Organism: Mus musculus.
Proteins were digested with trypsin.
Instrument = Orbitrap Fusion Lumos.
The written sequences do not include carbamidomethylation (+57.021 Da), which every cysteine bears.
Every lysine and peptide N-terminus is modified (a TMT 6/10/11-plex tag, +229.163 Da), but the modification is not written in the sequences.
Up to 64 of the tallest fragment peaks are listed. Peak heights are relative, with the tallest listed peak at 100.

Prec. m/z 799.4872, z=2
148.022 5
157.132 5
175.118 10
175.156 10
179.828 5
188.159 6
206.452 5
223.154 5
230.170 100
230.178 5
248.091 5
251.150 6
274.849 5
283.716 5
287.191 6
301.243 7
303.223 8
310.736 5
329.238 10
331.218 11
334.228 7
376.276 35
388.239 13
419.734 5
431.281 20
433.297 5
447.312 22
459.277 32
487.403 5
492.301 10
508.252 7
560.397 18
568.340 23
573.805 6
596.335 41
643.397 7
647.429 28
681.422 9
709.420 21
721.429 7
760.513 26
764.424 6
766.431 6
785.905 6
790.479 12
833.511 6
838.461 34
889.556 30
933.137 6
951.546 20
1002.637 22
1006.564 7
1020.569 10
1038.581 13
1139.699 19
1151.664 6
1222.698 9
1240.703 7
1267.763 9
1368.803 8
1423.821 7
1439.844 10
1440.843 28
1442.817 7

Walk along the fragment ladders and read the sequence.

Precursor record: m/z 799.4872 | charge 2+ | neutral mass 1596.960 Da.

y series, read from the C-terminus, beginning at water plus a proton (19.018):
y1 376.276: +357.258 = K(+229.16)
y2 447.312: +71.036 = A
y3 560.397: +113.085 = L/I
y4 647.429: +87.032 = S
y5 760.513: +113.084 = L/I
y6 889.556: +129.043 = E
y7 1002.637: +113.081 = L/I
y8 1139.699: +137.062 = H
y ion 1267.763: +128.064 = possibly Q, or A + G
Going from the last y ion to the whole peptide (MH+): 330.20 = T with the terminal +229.16

b-ion ladder, read starting at the N-terminus, from a single proton (1.007):
b1 331.218: +330.211 = T with the terminal +229.16
b2 388.239: +57.021 = G
b3 459.277: +71.038 = A
b4 596.335: +137.058 = H
b5 709.420: +113.085 = L/I
b6 838.461: +129.041 = E
b7 951.546: +113.085 = L/I
b8 1038.581: +87.035 = S
b9 1151.664: +113.083 = L/I
b10 1222.698: +71.034 = A
From the end of the b ladder to the whole peptide (MH+, less water): 357.26 = K(+229.16)

It matches TGAHLELSLAK, which is 1596.960 Da by calculation. The steps do not tell L from I, so the letters chosen there are not shown by the ladders.

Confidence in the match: 99%
Peak labels: 223.154: HL-CO internal, 230.170: cleaved tag, 251.150: HL internal, 303.223: a1, 331.218: b1, 376.276: y1, 388.239: b2, 419.734: b6^2+, 431.281: a3, 447.312: y2, 459.277: b3, 560.397: y3, 568.340: a4, 596.335: b4, 647.429: y4, 681.422: a5, 709.420: b5, 760.513: y5, 790.479: prec-H2O^2+, 838.461: b6, 889.556: y6, 951.546: b7, 1002.637: y7, 1020.569: b8-H2O, 1038.581: b8, 1139.699: y8, 1151.664: b9, 1222.698: b10, 1267.763: y10